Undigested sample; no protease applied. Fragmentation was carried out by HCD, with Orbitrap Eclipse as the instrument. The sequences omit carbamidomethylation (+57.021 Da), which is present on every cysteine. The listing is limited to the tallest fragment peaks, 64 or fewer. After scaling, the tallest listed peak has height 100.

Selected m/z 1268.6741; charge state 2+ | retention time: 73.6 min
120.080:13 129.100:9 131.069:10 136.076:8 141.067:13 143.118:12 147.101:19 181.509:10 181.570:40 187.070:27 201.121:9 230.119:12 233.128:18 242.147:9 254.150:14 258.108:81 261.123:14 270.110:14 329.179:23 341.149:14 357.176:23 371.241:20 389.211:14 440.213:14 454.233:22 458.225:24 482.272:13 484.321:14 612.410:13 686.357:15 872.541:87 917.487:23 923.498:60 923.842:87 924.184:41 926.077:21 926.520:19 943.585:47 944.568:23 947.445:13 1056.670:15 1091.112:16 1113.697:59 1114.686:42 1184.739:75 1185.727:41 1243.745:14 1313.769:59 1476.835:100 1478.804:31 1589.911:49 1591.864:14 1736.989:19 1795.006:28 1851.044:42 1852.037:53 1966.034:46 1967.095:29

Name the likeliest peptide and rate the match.
ADAVTLDGGFIYEAGLAPYKLRPV
How sure: 0.99

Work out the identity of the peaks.
  1476.835 y13+
  872.541 y7+
  258.108 b3+
  1313.769 y12+
  1113.697 y10+
  1852.037 y17+ isotope
  1589.911 y14+
  943.585 y8+
  1966.034 y18+
  1851.044 y17+
  187.070 b2+
  458.225 b5+
  917.487 y17-NH3++
  357.176 b4+
  371.241 y3+
  1736.989 y15+
  233.128 internal PY-CO
  1056.670 y9+
  484.321 y4+
  440.213 b5-H2O+
  261.123 internal PY
  120.080 immonium F
  947.445 b10+
  612.410 y5+
  136.076 immonium Y

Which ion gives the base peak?
m/z 1476.835 is y13+: the last 13 residues (YEAGLAPYKLRPV), charge 1+.

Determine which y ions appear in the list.
y3, y4, y5, y7, y8, y9, y10, y12, y13, y14, y15, y17 and y18.

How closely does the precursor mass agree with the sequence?
The deviation from the calculated m/z of 1268.6759 is -1.4 ppm.

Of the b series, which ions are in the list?
b2, b3, b4, b5 and b10.